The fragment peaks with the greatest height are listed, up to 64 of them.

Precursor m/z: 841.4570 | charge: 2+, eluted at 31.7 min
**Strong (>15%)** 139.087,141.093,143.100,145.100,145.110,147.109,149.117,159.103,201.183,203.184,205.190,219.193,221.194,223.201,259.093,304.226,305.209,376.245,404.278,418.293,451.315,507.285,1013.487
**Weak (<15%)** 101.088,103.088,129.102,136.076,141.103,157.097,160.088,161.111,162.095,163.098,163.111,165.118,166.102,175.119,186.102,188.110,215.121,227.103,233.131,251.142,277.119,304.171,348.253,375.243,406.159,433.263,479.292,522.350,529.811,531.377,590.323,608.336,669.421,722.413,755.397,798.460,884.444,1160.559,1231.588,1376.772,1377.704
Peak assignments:
m/z 451.315: y1 +K[iTRAQ8plex]
m/z 522.350: y2 +A
m/z 669.421: y3 +F
m/z 798.460: y4 +E
m/z 376.245: b1 +[iTRAQ8plex]-A
m/z 507.285: b2 +M
m/z 608.336: b3 +T
m/z 755.397: b4 +F
m/z 884.444: b5 +E
m/z 1013.487: b6 +E
m/z 1160.559: b7 +F
m/z 1231.588: b8 +A
m/z 590.323: b3-H2O
m/z 348.253: a1
m/z 479.292: a2
m/z 406.159: int. FEE
m/z 305.209: intact tag
Candidates, best first:
1. [iTRAQ8plex]-AMTFEEFAK[iTRAQ8plex], 99%
PTMs: an iTRAQ 8-plex tag on the N-terminus and an iTRAQ 8-plex tag on K9; Calculated mass: 1680.9007 Da; Matched intensity: 27%; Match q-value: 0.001; Measured neutral mass: 1680.899 Da; Order not fixed by the main ion series: none

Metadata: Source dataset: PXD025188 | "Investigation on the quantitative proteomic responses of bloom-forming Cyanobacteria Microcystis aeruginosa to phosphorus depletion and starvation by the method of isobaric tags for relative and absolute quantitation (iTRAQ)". The sample was obtained from Microcystis aeruginosa. Sample details: strain: FACHB-905; material: cells; medium: BG-11 with varied phosphorus; time: 7 days; mixed conditions: phosphorus 5.4 mg/L (2 replicates), 0.054 mg/L (3 replicates), 0 mg/L (3 replicates); fraction: SCX fraction 6. Digestion of the proteins employed trypsin. Which instrument and fragmentation? Q Exactive HF and HCD.